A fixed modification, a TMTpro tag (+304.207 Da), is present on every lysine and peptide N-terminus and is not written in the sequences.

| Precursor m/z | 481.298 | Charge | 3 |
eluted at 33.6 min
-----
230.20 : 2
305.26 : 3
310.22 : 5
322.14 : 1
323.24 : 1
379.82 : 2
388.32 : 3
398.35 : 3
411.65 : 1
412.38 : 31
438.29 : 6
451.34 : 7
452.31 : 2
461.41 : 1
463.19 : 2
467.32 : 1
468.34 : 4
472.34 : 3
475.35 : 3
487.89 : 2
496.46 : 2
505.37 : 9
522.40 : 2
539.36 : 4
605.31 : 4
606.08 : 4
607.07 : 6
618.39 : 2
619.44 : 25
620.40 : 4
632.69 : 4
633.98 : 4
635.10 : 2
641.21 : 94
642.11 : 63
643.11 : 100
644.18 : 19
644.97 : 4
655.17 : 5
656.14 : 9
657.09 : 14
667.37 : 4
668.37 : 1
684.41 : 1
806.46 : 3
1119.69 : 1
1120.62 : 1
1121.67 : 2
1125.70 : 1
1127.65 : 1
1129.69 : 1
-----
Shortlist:
#1 YAQRPAK: firm
PTMs: only the fixed ones
Elemental formula: C53[13C]14H110N14[15N]4O16
Calculated monoisotopic mass: 1440.8698 Da
Intensity explained: 22%
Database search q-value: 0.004
Neutral mass: 1440.872 Da
Order not shown by the fragments: P5-A6
Matched peaks: 412.38 -> b4++; 619.44 -> y3; 505.37 -> y2-NH3; 451.34 -> y1; 310.22 -> y3++; 468.34 -> b1; 539.36 -> b2; 667.37 -> b3; 620.40 -> y3 isotope; 388.32 -> y4++; 475.35 -> precursor-H2O+++; 806.46 -> b4-NH3; 496.46 -> b6++; 452.31 -> y1 isotope; 668.37 -> b3 isotope

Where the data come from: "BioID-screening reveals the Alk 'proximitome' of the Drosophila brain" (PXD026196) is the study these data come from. Source species: Drosophila melanogaster. Streptavidin pull-down of biotinylated proteins from larval brains, on-bead LysC/trypsin digestion, TMTpro labelling, high-pH reversed-phase fractionation; nanoLC C18 on Orbitrap Fusion Lumos, data-dependent SPS-MS3 reporter quantitation. Recorded for this sample: material: larval brain; extract: streptavidin pull-down of biotinylated proteins. The proteins had been digested by trypsin. Instrument: Orbitrap Fusion Lumos (fragmentation by CID). MS2 resolution: low (0.5 m/z tolerance).